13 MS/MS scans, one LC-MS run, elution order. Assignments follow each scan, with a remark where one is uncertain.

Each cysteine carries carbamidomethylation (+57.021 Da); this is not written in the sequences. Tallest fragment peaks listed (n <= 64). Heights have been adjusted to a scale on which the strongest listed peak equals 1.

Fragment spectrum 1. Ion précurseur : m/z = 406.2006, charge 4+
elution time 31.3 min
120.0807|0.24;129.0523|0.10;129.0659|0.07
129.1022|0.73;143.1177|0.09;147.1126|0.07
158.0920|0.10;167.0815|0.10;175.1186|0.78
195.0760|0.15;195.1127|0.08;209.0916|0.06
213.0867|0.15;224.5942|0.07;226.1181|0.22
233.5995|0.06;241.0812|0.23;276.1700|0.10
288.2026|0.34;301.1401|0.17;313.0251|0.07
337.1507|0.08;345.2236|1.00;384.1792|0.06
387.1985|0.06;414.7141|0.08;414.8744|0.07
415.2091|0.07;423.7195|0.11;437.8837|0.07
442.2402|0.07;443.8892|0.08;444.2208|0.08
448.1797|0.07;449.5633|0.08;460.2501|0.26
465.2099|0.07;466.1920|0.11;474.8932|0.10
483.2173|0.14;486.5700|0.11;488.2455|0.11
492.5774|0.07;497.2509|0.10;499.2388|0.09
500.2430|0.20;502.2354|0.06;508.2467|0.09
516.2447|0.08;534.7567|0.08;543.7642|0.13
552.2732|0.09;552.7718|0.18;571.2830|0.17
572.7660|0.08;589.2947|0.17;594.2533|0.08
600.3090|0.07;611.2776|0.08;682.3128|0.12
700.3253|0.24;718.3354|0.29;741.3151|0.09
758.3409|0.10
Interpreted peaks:
ion	m/z
imm(F)	120.0807
y_1-NH3+	158.0920
y_1+	175.1186
b_2-H2O+	241.0812
int. FK	276.1700
y_2+	288.2026
y_3+	345.2236
y_7-H2O++	414.7141
y_7-NH3++	415.2091
y_7++	423.7195
y_4-H2O+	442.2402
y_4+	460.2501
b_4-H2O+	483.2173
y_8-H2O++	488.2455
y_8++	497.2509
int. ENKQ	500.2430
b_8-H2O++	508.2467
y_9-H2O++	552.2732
y_9-NH3++	552.7718
y_5-H2O+	571.2830
b_9-H2O++	572.7660
y_5+	589.2947
b_5-H2O+	611.2776
y_6-H2O+	700.3253
y_6+	718.3354
b_6-H2O+	758.3409
ID: EENKQFKEEDGLR - 99%
Calculated monoisotopic mass: 1620.7744 Da | Error: -0.7 ppm | Explained intensity: 57% | Taxon: Homo sapiens

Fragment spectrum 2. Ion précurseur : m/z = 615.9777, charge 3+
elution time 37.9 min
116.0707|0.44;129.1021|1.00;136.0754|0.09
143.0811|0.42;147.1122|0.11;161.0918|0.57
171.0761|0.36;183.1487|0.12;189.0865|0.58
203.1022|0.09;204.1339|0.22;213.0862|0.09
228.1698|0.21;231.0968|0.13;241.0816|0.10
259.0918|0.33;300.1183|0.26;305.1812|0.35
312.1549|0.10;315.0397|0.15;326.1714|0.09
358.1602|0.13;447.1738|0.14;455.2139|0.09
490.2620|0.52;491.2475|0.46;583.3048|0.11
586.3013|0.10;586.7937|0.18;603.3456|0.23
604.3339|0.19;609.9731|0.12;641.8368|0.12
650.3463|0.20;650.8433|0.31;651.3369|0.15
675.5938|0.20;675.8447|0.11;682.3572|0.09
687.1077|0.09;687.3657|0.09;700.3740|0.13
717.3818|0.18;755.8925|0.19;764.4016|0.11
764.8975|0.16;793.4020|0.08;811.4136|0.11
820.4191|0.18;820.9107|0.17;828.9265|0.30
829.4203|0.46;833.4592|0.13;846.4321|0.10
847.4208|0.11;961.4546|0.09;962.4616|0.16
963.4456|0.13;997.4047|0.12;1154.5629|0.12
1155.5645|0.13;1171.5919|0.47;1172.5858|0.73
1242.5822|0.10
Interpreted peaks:
ion	m/z
y_1-H2O+	129.1021
y_1+	147.1122
a_2+	161.0918
b_2-H2O+	171.0761
b_2+	189.0865
int. TE-CO	203.1022
y_2+	204.1339
int. TE-H2O	213.0862
int. VK	228.1698
int. TE	231.0968
int. EE-H2O	241.0816
int. EE	259.0918
b_3-H2O+	300.1183
y_3+	305.1812
int. PID	326.1714
int. EEV	358.1602
b_4+	447.1738
int. PIDE	455.2139
y_5+	490.2620
b_9-H2O++	491.2475
y_11++	586.3013
y_6+	603.3456
parent-NH3+++	609.9731
y_12-NH3++	641.8368
y_12++	650.3463
y_12++ 13C	650.8433
y_7+	717.3818
y_14-NH3++	755.8925
y_14++	764.4016
y_14++ 13C	764.8975
y_15-NH3++	820.4191
y_15++	828.9265
y_8+	846.4321
y_9+	961.4546
y_9+ 13C	962.4616
y_11-NH3+	1154.5629
y_11-NH3+ 13C	1155.5645
y_11+	1171.5919
y_11+ 13C	1172.5858
b_11+	1242.5822
ID: STEEVKPIDENLGQTGK at M+1 - 75%; or STEEVKPIDENLGQ[Deamidated]TGK - 10%; or STEEVKPIDEN[Deamidated]LGQTGK - 5%
Taxon: Homo sapiens

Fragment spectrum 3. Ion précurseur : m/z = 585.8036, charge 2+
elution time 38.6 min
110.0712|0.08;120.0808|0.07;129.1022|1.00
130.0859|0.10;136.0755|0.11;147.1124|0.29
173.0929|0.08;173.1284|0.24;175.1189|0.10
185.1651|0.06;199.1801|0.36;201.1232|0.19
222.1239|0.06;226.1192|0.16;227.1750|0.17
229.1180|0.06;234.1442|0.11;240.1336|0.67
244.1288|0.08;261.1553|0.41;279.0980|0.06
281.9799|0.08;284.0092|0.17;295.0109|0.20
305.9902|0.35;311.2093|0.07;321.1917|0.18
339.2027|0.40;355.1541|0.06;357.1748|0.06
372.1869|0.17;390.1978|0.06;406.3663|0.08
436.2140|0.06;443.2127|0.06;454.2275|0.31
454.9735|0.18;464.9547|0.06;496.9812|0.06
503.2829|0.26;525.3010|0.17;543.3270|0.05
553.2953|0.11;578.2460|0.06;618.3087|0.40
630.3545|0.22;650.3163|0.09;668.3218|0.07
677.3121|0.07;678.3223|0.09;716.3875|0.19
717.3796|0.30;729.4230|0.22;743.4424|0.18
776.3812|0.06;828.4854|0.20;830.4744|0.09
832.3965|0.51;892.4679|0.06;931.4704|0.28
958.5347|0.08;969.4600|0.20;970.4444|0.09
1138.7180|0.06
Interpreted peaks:
ion	m/z
y_1-H2O+	129.1022
y_1-NH3+	130.0859
y_1+	147.1124
int. DL-CO	201.1232
b_2-H2O+	222.1239
int. DL	229.1180
b_2+	240.1336
y_2-NH3+	244.1288
y_2+	261.1553
a_3+	311.2093
b_3-H2O+	321.1917
b_3+	339.2027
int. LEN	357.1748
y_3-H2O+	372.1869
y_3+	390.1978
b_4-H2O+	436.2140
int. DVDL	443.2127
b_4+	454.2275
y_4+	503.2829
a_5+	525.3010
b_5+	553.2953
y_5+	618.3087
b_6-H2O+	650.3163
b_6+	668.3218
y_6+	717.3796
y_7+	832.3965
y_8+	931.4704
ID: [Gln->pyro-Glu]-QKVDVDLENK - 99%
Calculated monoisotopic mass: 1169.5928 Da | Error: -0.1 ppm | Explained intensity: 57% | Taxon: Homo sapiens

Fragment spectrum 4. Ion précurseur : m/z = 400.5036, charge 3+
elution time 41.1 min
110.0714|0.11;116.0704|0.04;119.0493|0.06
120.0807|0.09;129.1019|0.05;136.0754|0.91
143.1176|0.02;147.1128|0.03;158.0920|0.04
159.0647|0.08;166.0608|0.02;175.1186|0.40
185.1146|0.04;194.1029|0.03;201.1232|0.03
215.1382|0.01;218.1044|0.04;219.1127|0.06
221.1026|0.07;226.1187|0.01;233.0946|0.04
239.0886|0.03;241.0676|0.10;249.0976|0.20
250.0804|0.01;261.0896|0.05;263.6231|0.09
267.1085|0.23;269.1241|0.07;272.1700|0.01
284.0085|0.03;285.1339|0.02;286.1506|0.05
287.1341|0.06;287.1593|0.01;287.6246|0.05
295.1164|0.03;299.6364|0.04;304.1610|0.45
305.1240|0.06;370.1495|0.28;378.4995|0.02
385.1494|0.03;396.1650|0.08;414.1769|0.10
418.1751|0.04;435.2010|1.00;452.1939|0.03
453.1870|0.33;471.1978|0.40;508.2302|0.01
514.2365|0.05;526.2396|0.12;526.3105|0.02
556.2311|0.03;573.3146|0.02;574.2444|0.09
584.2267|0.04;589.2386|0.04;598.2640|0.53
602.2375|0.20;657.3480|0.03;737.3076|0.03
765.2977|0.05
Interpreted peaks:
ion	m/z
imm(H)	110.0714
imm(F)	120.0807
imm(Y)	136.0754
y_1-NH3+	158.0920
y_1+	175.1186
y_3++	218.1044
int. ME-CO	233.0946
b_2-H2O+	249.0976
int. ME	261.0896
b_2+	267.1085
int. HF	285.1339
y_2-H2O+	286.1506
y_2-NH3+	287.1341
y_4++	299.6364
y_2+	304.1610
y_6-NH3++	385.1494
b_3-H2O+	396.1650
b_3+	414.1769
y_3-NH3+	418.1751
y_3+	435.2010
b_4-H2O+	453.1870
b_4+	471.1978
a_5+	574.2444
b_5-H2O+	584.2267
y_4+	598.2640
b_5+	602.2375
a_6+	737.3076
b_6+	765.2977
ID: EHFGMYMER - 99%
Calculated monoisotopic mass: 1198.4899 Da | Error: -0.8 ppm | Explained intensity: 77% | Taxon: Homo sapiens

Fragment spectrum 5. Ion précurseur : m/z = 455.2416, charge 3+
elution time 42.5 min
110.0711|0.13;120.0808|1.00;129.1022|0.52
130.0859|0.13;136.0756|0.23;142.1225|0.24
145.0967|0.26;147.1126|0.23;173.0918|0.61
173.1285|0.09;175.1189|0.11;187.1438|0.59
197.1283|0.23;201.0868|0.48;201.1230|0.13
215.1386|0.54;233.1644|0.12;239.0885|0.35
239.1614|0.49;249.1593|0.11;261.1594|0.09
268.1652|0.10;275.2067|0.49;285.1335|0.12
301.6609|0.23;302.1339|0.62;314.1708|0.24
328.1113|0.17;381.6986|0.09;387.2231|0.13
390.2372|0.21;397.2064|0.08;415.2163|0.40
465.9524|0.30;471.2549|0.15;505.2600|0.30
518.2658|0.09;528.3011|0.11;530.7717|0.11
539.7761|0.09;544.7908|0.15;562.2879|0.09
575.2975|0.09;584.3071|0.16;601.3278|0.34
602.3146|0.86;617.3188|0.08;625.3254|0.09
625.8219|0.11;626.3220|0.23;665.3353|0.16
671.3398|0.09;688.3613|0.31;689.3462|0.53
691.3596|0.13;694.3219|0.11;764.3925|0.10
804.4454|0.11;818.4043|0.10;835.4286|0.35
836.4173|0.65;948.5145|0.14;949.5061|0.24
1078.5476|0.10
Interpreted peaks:
ion	m/z
imm(F)	120.0808
y_1-H2O+	129.1022
y_1-NH3+	130.0859
int. TA-CO	145.0967
y_1+	147.1126
int. TA	173.0918
a_2+	187.1438
b_2-H2O+	197.1283
int. AE	201.0868
b_2+	215.1386
int. IF-CO	233.1644
int. IF	261.1594
b_3-H2O+	268.1652
y_2+	275.2067
y_5++	301.6609
int. TAE	302.1339
int. AEI	314.1708
int. PN[Deamidated]D	328.1113
a_4+	387.2231
y_3+	390.2372
b_4-H2O+	397.2064
b_4+	415.2163
y_4+	505.2600
b_5+	528.3011
y_9-H2O++	530.7717
y_9++	539.7761
y_10++	575.2975
y_5-H2O+	584.3071
y_5+	602.3146
y_11++	625.8219
y_6-H2O+	671.3398
y_6+	689.3462
y_7-H2O+	818.4043
y_7+	836.4173
y_8+	949.5061
y_9+	1078.5476
ID: ITAEIFSPN[Deamidated]DKK - 99%
Calculated monoisotopic mass: 1362.7031 Da | Error: -0.1 ppm | Explained intensity: 69% | Taxon: Homo sapiens

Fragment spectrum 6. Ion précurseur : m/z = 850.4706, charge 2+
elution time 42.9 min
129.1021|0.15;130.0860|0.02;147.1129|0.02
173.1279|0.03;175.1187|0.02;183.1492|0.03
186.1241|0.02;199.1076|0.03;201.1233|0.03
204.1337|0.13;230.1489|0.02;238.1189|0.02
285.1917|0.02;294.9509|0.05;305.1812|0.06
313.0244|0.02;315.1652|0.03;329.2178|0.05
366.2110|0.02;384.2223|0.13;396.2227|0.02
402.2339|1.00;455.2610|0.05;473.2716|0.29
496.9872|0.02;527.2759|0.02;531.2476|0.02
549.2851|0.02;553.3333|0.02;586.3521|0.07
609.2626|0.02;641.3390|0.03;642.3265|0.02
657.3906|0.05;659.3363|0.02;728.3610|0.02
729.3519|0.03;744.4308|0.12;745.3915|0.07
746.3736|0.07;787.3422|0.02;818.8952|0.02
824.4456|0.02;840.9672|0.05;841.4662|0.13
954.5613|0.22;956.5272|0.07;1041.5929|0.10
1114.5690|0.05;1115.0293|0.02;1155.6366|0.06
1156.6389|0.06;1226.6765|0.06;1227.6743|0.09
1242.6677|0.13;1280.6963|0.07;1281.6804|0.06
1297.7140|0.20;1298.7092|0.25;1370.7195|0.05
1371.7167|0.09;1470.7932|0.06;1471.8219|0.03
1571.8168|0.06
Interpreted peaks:
ion	m/z
y_1-H2O+	129.1021
y_1-NH3+	130.0860
y_1+	147.1129
int. TV-CO	173.1279
y_2-H2O+	186.1241
int. PT	199.1076
int. TV	201.1233
y_2+	204.1337
b_2+	230.1489
y_3+	305.1812
b_3+	329.2178
y_4-H2O+	384.2223
y_4+	402.2339
y_5-H2O+	455.2610
y_5+	473.2716
b_5-H2O+	527.2759
b_11-NH3++	549.2851
int. PISALA	553.3333
y_6+	586.3521
b_13-NH3++	641.3390
y_7+	657.3906
b_6+	659.3363
b_7-H2O+	728.3610
b_7-NH3+	729.3519
y_8+	744.4308
b_7+	746.3736
parent-H2O++	841.4662
y_10+	954.5613
y_11+	1041.5929
b_11+	1114.5690
y_12+	1155.6366
y_12+ 13C	1156.6389
b_12+	1227.6743
y_13+	1242.6677
b_13-H2O+	1280.6963
b_13-NH3+	1281.6804
b_13+	1298.7092
y_14+	1371.7167
y_15+	1470.7932
y_16+	1571.8168
ID: KTVQ[Deamidated]SNSPISALAPTGK - 90%
Calculated monoisotopic mass: 1698.9152 Da | Error: +6.7 ppm | Explained intensity: 82% | Taxon: Homo sapiens

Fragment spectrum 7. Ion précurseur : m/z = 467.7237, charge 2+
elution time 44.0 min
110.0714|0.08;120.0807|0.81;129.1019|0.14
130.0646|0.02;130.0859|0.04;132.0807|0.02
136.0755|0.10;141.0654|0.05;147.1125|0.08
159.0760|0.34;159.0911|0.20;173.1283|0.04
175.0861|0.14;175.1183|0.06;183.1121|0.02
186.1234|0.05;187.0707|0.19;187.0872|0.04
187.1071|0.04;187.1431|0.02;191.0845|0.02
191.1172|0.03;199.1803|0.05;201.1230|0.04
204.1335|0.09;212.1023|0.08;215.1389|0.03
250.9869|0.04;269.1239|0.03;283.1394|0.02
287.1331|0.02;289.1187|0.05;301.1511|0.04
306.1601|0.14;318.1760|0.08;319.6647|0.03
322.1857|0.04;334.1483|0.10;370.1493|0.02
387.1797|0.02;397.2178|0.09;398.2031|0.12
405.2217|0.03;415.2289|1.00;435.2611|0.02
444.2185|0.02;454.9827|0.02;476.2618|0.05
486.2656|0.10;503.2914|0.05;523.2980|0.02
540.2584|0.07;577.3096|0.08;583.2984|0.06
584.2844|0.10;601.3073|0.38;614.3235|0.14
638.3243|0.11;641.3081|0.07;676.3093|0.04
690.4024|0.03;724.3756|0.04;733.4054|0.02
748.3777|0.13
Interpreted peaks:
ion	m/z
imm(F)	120.0807
y_1-H2O+	129.1019
y_1-NH3+	130.0859
y_1+	147.1125
a_2+	159.0760
imm(W)	159.0911
y_2-H2O+	186.1234
b_2+	187.0707
y_2-NH3+	187.1071
y_2+	204.1335
int. PN	212.1023
int. PNG	269.1239
y_3-NH3+	301.1511
y_3+	318.1760
y_4-H2O+	397.2178
y_4-NH3+	398.2031
y_4+	415.2289
y_5-NH3+	584.2844
y_5+	601.3073
y_6+	748.3777
ID: DAFWPNGK - 99%
Calculated monoisotopic mass: 933.4345 Da | Error: -1.7 ppm | Explained intensity: 65% | Taxon: Homo sapiens

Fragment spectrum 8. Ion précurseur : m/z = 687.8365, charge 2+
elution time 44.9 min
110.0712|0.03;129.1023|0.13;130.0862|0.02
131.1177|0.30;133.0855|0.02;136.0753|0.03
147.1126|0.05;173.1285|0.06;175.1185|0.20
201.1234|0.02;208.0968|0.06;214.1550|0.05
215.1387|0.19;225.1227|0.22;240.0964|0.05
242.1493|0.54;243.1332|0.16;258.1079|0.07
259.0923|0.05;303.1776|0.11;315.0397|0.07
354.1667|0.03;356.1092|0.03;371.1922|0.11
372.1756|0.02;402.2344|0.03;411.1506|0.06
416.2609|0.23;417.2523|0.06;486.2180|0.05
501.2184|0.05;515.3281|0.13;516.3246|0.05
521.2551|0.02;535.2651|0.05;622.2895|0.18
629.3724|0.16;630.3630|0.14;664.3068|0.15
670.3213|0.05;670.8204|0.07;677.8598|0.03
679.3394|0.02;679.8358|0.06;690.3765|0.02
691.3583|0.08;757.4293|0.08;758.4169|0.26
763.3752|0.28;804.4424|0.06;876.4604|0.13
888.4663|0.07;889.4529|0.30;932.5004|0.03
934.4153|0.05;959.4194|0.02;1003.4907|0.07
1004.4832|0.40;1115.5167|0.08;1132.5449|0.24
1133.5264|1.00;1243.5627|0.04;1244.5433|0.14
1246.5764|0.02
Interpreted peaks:
ion	m/z
y_1+	175.1185
a_2+	214.1550
b_2-NH3+	225.1227
int. QE-H2O	240.0964
b_2+	242.1493
int. QE	258.1079
y_2+	303.1776
b_3-NH3+	354.1667
b_3+	371.1922
y_3+	416.2609
b_4+	486.2180
y_4+	515.3281
y_10-H2O++	622.2895
y_5+	629.3724
y_6+	758.4169
y_7+	889.4529
b_8+	959.4194
y_8+	1004.4832
y_9-H2O+	1115.5167
y_9+	1133.5264
y_10-H2O+	1243.5627
y_10-NH3+	1244.5433
ID: LQEDMQ[Deamidated]NVLQR - 75%; or LQEDMQN[Deamidated]VLQR - 25%
Taxon: Homo sapiens

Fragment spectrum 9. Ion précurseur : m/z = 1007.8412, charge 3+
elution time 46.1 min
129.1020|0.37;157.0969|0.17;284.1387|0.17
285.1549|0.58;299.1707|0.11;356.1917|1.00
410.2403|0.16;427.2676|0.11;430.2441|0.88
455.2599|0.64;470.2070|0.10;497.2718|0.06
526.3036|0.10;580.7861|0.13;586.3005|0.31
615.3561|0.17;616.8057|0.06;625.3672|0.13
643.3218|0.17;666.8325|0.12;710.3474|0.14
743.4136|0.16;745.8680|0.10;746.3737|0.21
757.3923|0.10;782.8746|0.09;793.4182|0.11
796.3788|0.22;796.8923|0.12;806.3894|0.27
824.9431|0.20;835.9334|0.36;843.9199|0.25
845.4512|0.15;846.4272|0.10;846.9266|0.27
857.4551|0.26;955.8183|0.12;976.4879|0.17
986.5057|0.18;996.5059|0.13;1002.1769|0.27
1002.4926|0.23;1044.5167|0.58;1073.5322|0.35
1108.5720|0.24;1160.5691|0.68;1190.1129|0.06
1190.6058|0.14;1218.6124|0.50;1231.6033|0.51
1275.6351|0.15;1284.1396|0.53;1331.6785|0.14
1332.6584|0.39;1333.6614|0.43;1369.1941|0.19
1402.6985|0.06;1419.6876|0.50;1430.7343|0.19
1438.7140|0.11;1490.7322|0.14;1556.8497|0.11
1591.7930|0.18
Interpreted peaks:
ion	m/z
a_2+	129.1020
b_2+	157.0969
int. PW	284.1387
b_3+	285.1549
int. VQA	299.1707
b_4+	356.1917
a_5+	427.2676
y_3+	430.2441
b_5+	455.2599
int. PGSGVV	497.2718
y_11++	580.7861
b_6+	586.3005
y_5+	615.3561
b_13++	616.8057
b_7+	643.3218
y_13++	666.8325
y_14++	710.3474
y_7+	743.4136
y_15++	745.8680
b_16-H2O++	757.3923
b_17-NH3++	793.4182
y_16++	796.3788
b_8+	806.3894
y_8+	857.4551
y_9+	986.5057
parent-NH3+++	1002.1769
y_22++	1044.5167
y_10+	1073.5322
y_23++	1108.5720
y_11+	1160.5691
y_24++	1190.1129
y_24++ 13C	1190.6058
y_25++	1218.6124
y_12+	1231.6033
y_26-NH3++	1275.6351
y_26++	1284.1396
b_14+	1331.6785
y_13+	1332.6584
y_27++	1333.6614
y_28++	1369.1941
y_14+	1419.6876
b_15+	1430.7343
y_15+	1490.7322
y_16+	1591.7930
ID: GVQAVMGYKPGSGVVTASTASSENGAGKPWK - 99%
Calculated monoisotopic mass: 3020.5026 Da | Error: -0.3 ppm | Explained intensity: 80% | Taxon: Homo sapiens

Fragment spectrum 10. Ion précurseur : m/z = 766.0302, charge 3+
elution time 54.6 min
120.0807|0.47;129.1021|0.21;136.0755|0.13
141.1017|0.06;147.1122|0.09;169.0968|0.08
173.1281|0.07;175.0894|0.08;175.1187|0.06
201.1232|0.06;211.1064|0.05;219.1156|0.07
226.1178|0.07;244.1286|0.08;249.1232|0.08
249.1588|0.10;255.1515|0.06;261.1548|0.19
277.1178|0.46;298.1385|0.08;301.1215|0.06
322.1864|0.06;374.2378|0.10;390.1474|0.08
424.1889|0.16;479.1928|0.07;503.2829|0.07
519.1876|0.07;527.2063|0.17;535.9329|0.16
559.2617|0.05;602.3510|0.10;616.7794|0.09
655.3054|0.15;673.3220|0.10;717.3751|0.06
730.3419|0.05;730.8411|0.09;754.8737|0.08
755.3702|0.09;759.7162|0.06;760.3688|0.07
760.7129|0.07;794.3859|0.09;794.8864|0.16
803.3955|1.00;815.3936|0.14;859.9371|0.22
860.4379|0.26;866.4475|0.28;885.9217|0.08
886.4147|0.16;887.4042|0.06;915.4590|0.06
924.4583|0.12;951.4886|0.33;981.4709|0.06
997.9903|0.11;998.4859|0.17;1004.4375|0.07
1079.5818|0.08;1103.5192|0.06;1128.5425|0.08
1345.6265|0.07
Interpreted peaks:
ion	m/z
imm(F)	120.0807
y_1-H2O+	129.1021
int. PA-CO	141.1017
y_1+	147.1122
int. PA	169.0968
y_2-NH3+	244.1286
int. FE-CO	249.1232
y_2+	261.1548
int. FE	277.1178
int. PAE	298.1385
y_3+	374.2378
y_4+	503.2829
int. PAEND	527.2063
y_5+	602.3510
int. PAENDK	655.3054
y_6+	717.3751
y_13++	754.8737
y_13++ 13C	755.3702
y_14-H2O++	794.3859
y_14-NH3++	794.8864
y_14++	803.3955
y_15++	859.9371
y_15++ 13C	860.4379
y_16-H2O++	915.4590
y_16++	924.4583
y_8+	951.4886
y_17++	997.9903
y_17++ 13C	998.4859
y_9+	1079.5818
ID: [Acetyl]-CVFELPAENDKPHDVEINK - 90%
Calculated monoisotopic mass: 2295.0841 Da | Error: -6.7 ppm | Explained intensity: 63% | Taxon: Homo sapiens

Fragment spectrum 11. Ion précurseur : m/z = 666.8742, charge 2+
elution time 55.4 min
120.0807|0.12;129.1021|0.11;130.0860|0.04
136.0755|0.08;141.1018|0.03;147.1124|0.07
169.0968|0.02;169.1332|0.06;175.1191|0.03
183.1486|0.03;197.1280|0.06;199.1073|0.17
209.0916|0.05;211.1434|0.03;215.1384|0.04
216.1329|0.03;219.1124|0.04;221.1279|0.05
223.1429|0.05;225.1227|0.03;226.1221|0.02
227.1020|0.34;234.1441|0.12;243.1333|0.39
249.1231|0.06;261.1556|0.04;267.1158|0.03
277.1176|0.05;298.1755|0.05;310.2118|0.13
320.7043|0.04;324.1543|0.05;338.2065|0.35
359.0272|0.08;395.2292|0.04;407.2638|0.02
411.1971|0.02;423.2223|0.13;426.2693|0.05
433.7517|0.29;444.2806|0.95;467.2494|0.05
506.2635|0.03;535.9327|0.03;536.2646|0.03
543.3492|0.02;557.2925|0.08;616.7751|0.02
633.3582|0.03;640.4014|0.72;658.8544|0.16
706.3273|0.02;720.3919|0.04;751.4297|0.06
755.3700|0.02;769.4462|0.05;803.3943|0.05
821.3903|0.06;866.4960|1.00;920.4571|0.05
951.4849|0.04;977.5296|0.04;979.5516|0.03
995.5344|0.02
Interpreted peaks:
ion	m/z
y_1-H2O+	129.1021
y_1-NH3+	130.0860
y_1+	147.1124
int. PL-CO	183.1486
a_2+	197.1280
int. EP-CO	199.1073
int. EP-H2O	209.0916
int. PL	211.1434
int. LE-CO	215.1384
y_2-H2O+	216.1329
b_2+	225.1227
int. EP	227.1020
y_2+	234.1441
int. LE	243.1333
int. PLS	298.1755
a_3+	310.2118
y_6++	320.7043
int. PEP	324.1543
b_3+	338.2065
int. PVPL	407.2638
int. PEPV	423.2223
y_4-H2O+	426.2693
y_8++	433.7517
y_4+	444.2806
b_4+	467.2494
y_5+	543.3492
int. PEPVPL	633.3582
y_6+	640.4014
y_7-H2O+	751.4297
y_7+	769.4462
y_8+	866.4960
y_9-H2O+	977.5296
y_9+	995.5344
ID: [Gln->pyro-Glu]-QLLEPEPVPLSK - 99%
Calculated monoisotopic mass: 1331.7337 Da | Error: +0.1 ppm | Explained intensity: 79% | Taxon: Homo sapiens

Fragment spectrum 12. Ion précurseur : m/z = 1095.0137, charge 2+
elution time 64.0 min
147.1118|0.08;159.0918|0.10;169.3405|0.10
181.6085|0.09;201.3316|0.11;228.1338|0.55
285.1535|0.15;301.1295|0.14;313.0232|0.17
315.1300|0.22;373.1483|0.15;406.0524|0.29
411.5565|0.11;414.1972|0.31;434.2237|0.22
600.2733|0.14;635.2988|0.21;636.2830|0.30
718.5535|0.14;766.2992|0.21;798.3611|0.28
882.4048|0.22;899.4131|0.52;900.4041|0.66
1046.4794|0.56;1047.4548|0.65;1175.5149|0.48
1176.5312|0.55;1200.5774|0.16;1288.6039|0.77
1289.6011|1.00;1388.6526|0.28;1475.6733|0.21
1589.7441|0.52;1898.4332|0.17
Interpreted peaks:
ion	m/z
y_1+	147.1118
imm(W)	159.0918
b_2+	228.1338
b_3+	285.1535
int. WN	301.1295
int. QGE	315.1300
int. GEW	373.1483
b_4+	414.1972
y_4+	434.2237
b_5+	600.2733
y_6+	635.2988
y_11-NH3++	636.2830
y_7+	798.3611
b_8-H2O+	882.4048
y_8+	899.4131
b_8+	900.4041
y_9+	1046.4794
y_10+	1175.5149
y_11+	1288.6039
b_11+	1289.6011
ID: VQGEWNSVLEFTYSNGETK at M+1 - 90%
Calculated monoisotopic mass: 2187.0120 Da | Explained intensity: 65% | Taxon: Homo sapiens

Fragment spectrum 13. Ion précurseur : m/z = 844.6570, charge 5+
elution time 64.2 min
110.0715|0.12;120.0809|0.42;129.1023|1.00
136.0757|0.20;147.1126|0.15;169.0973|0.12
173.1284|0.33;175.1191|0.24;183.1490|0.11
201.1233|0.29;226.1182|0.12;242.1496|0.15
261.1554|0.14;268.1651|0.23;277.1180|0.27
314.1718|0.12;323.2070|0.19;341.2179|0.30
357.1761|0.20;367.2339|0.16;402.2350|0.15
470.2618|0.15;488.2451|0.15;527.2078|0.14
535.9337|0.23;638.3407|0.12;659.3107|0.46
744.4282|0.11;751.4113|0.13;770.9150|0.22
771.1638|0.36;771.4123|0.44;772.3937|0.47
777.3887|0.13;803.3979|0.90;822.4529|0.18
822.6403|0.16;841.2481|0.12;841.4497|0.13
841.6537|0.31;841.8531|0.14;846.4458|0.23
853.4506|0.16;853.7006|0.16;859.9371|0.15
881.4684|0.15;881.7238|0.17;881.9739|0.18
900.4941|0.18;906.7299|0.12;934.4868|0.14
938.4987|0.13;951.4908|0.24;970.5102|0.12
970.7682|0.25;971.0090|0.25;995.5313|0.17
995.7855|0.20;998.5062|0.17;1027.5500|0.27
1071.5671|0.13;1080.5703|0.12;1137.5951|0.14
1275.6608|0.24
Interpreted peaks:
ion	m/z
imm(H)	110.0715
imm(F)	120.0809
y_1+	175.1191
b_2+	242.1496
int. DVV	314.1718
b_3-H2O+	323.2070
b_3+	341.2179
int. VEQ	357.1761
b_4+	470.2618
y_4+	488.2451
y_6+	659.3107
b_13++	751.4113
y_7+	772.3937
parent-NH3^5	841.2481
parent-NH3^5 13C	841.4497
parent-NH3^5 13C2	841.6537
parent-NH3^5 13C3	841.8531
y_8+	900.4941
y_27+++	1027.5500
ID: [Acetyl]-AKVEQVLSLEPQHELKFRGPFTDVVTTNLKLGNPTDR - 90%
Calculated monoisotopic mass: 4218.2437 Da | Error: +1.2 ppm | Explained intensity: 30% | Taxon: Homo sapiens

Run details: Organism(s): Homo sapiens. The digest was prepared with trypsin. Ion dissociation was performed by HCD.